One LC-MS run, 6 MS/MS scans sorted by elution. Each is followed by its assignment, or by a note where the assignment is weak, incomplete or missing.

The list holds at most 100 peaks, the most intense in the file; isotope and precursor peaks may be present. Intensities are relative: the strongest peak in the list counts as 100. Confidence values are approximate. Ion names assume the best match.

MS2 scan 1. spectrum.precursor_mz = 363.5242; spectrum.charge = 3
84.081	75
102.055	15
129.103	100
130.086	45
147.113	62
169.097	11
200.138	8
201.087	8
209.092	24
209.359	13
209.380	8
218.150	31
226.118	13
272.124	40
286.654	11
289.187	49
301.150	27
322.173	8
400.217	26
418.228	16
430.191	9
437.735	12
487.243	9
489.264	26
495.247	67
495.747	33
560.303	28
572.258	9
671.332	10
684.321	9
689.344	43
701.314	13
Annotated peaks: {"147.113": "y1", "218.150": "y2", "289.187": "y3", "418.228": "y4", "489.264": "y5", "560.303": "y6", "689.344": "y7", "495.247": "y9++", "272.124": "b2", "400.217": "b3", "671.332": "b6", "129.103": "y1-H2O", "130.086": "y1-NH3", "200.138": "y2-H2O", "201.087": "int(EA)", "301.150": "int(D[Carbamidomethyl]K)", "430.191": "int(D[Carbamidomethyl]KE)", "84.081": "K-NH3 immonium", "102.055": "E immonium", "495.747": "y9++ M+1"}
Potential peptides:
1) VD[Carbamidomethyl]KEAAEAAK: 0.40
2) [Carbamidomethyl]-VDKEAAEAAK: 0.25
3) VDKE[Carbamidomethyl]AAEAAK: 0.10
The site of the modification is ambiguous.
Observed mass: 1087.551 Da

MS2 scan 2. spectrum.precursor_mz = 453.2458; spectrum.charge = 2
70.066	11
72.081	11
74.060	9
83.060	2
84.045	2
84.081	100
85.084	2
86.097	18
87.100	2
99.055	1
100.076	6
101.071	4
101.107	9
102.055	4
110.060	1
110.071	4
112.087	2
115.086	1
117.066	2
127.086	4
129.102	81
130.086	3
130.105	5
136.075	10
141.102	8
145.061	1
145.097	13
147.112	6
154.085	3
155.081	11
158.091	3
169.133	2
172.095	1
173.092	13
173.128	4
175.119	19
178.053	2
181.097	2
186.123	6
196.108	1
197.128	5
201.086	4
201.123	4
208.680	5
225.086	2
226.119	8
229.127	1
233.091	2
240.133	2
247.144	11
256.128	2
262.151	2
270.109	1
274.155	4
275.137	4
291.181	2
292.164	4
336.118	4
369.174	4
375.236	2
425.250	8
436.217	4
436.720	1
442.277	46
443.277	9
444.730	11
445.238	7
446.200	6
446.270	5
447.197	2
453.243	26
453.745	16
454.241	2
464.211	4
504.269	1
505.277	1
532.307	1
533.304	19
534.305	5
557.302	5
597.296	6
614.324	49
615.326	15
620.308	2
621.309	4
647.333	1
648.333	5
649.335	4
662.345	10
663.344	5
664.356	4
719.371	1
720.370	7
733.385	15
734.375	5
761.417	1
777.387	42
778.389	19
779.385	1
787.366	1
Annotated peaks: {"175.119": "y1", "442.277": "y4", "614.324": "y5", "777.387": "y6", "292.164": "b2", "464.211": "b3", "158.091": "y1-NH3", "229.127": "y2-NH3", "425.250": "y4-NH3", "597.296": "y5-NH3", "274.155": "b2-H2O", "275.137": "b2-NH3", "446.200": "b3-H2O", "101.107": "a1", "436.217": "a3", "444.730": "parent-NH3++", "453.243": "parent++", "369.174": "int(D[Carbamidomethyl]PV)", "70.066": "P immonium", "72.081": "V immonium", "84.081": "K-NH3 immonium", "112.087": "R-NH3 immonium", "136.075": "Y immonium", "85.084": "K-NH3 immonium M+1", "443.277": "y4 M+1", "453.745": "parent++ M+1", "615.326": "y5 M+1", "778.389": "y6 M+1"}
Potential peptides:
1) KYD[Carbamidomethyl]PVAR: 0.90
Intensity explained: 53% | Protein: Large ribosomal subunit protein bL33 (rpmG, A0A9R0NZJ4) | Observed mass: 904.477 Da

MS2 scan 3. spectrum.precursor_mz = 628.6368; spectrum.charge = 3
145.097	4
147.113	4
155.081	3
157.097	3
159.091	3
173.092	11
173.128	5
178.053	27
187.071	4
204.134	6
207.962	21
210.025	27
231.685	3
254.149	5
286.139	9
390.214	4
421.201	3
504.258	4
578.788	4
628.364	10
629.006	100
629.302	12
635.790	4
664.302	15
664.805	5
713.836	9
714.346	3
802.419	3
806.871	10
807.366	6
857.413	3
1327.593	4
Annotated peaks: {"147.113": "y1", "204.134": "y2", "390.214": "y3", "504.258": "y4", "802.419": "y7", "635.790": "y11++", "1327.593": "y12", "664.302": "y12++", "713.836": "y13++", "806.871": "y15++", "173.092": "b2", "155.081": "b2-H2O", "254.149": "b3-H2O", "145.097": "a2", "157.097": "int(VG)", "187.071": "int(GE)", "286.139": "int(VGE)", "159.091": "W immonium", "664.805": "y12++ M+1", "807.366": "y15++ M+1"}
Potential peptides:
1) ATVGEVGN[Deamidated]SEHANINWGK: 0.90
Intensity explained: 35% | Protein: Large ribosomal subunit protein uL2 (rplB, A0A9R0NRE5) | Observed mass: 1882.889 Da

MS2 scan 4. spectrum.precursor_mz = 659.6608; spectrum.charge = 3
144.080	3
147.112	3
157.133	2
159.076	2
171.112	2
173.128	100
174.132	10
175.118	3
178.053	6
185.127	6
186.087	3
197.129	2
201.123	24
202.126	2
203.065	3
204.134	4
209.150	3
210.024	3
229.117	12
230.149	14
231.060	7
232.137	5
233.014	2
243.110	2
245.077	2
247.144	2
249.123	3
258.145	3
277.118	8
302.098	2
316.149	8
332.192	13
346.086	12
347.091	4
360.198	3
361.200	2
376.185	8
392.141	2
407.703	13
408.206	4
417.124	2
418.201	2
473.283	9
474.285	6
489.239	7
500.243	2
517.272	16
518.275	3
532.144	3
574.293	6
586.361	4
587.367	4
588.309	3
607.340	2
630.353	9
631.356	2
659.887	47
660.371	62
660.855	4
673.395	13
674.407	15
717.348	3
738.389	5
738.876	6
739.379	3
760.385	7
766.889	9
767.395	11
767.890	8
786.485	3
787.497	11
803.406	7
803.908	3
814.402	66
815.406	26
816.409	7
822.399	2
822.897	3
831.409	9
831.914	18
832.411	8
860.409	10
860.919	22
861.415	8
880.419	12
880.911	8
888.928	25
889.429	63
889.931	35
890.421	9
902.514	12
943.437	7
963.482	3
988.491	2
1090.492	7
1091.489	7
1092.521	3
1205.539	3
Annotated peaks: {"147.112": "y1", "332.192": "y3", "517.272": "y5", "630.353": "y6", "963.482": "y8", "1092.521": "y9", "738.389": "y12++", "766.889": "y13++", "831.409": "y14++", "888.928": "y15++", "201.123": "b2", "316.149": "b3", "258.145": "y2-NH3", "500.243": "y5-NH3", "822.399": "y14-H2O++", "822.897": "y14-NH3++", "880.419": "y15-NH3++", "173.128": "a2", "171.112": "int(IG)", "186.087": "int(GQ)", "229.117": "int(LD)", "243.110": "int(GQG)", "245.077": "int(DE)", "249.123": "int(EF-CO)", "277.118": "int(EF)", "302.098": "int(DEG)", "376.185": "int(VEF)", "174.132": "a2 M+1", "202.126": "b2 M+1", "518.275": "y5 M+1", "631.356": "y6 M+1", "767.395": "y13++ M+1", "767.890": "y13++ M+2"}
Potential peptides:
1) SLDEGQRVEFE[Carbamidomethyl]IGQGQK: 0.65
2) SLDEGQRVE[Carbamidomethyl]FEIGQGQK: 0.10
The site of the modification is ambiguous.
Observed mass: 1975.961 Da

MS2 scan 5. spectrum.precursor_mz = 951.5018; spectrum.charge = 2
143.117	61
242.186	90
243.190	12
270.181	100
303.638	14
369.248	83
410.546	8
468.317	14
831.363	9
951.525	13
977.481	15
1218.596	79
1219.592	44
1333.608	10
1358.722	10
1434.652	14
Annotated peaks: {"977.481": "y8", "1218.596": "y11", "1333.608": "y12", "1434.652": "y13", "270.181": "b2", "369.248": "b3", "468.317": "b4", "143.117": "a1", "242.186": "a2", "243.190": "a2 M+1", "1219.592": "y11 M+1"}
Potential peptides:
1) [Carbamidomethyl]-IVVVTDPGSPFQELSEK: 0.40
Observed mass: 1900.989 Da

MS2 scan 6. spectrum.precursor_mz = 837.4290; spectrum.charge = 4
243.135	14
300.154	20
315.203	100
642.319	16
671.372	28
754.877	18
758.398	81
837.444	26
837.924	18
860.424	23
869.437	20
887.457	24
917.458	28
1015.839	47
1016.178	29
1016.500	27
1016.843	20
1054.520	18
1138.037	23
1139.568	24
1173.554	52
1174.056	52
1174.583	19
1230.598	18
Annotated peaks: {"315.203": "y3", "671.372": "y7", "758.398": "y8", "754.877": "y14++", "1015.839": "y29+++", "300.154": "b3", "642.319": "b6", "1139.568": "b11", "869.437": "b17++", "1138.037": "b21++", "1173.554": "b22++", "860.424": "b17-H2O++", "243.135": "int(IE)", "1016.178": "y29+++ M+1", "1174.056": "b22++ M+1"}
Potential peptides:
1) DAIEGRPGLTELEDVAAVHDWAIQSGLADPAK at M+2: 0.90
Intensity explained: 73% | Protein: Peptide hydrolase (RAM_45445, A0A9R0P799) | Observed mass: 3345.687 Da (M+2 peak)

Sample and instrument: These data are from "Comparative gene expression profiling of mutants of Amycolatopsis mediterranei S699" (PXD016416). In terms of species, the sample is from Amycolatopsis mediterranei S699. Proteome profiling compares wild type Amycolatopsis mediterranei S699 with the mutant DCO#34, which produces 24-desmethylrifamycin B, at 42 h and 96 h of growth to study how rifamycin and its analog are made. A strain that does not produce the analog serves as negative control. Peptides were produced with trypsin as the protease. Acquisition instrument: Q Exactive.